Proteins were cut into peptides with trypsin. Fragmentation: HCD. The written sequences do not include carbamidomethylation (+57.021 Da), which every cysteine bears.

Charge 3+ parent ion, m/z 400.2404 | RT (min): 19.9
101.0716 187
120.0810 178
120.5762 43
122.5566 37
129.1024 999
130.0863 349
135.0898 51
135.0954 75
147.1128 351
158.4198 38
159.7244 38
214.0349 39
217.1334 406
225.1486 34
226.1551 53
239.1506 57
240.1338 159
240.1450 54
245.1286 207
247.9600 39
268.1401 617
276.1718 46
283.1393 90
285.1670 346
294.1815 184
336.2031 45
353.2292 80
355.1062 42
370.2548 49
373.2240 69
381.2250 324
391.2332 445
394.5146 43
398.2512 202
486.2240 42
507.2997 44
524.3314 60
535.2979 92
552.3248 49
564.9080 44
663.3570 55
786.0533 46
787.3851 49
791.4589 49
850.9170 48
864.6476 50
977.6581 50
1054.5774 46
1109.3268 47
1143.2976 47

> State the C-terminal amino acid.
K = lysine.

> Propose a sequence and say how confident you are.
QRLPGQKPFK (very strong, 99%)

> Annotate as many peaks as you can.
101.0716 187 a1
120.0810 178 imm. F
120.5762 43 none
122.5566 37 none
129.1024 999 y1-H2O
130.0863 349 y1-NH3
135.0898 51 none
135.0954 75 none
147.1128 351 y1
158.4198 38 none
159.7244 38 none
214.0349 39 none
217.1334 406 int PF-CO
225.1486 34 none
226.1551 53 int KP
239.1506 57 b4-H2O 2+
240.1338 159 none
240.1450 54 none
245.1286 207 int PF
247.9600 39 none
268.1401 617 b2-NH3
276.1718 46 y2-H2O
283.1393 90 int PGQ
285.1670 346 b2
294.1815 184 y2
336.2031 45 none
353.2292 80 none
355.1062 42 none
370.2548 49 a3
373.2240 69 y3-H2O
381.2250 324 b3-NH3
391.2332 445 y3
394.5146 43 none
398.2512 202 b3
486.2240 42 none
507.2997 44 none
524.3314 60 a5
535.2979 92 b5-NH3
552.3248 49 b5
564.9080 44 none
663.3570 55 b6-NH3
786.0533 46 none
787.3851 49 none
791.4589 49 b7-NH3
850.9170 48 none
864.6476 50 none
977.6581 50 none
1054.5774 46 none
1109.3268 47 none
1143.2976 47 none

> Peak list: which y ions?
y1, y2 and y3.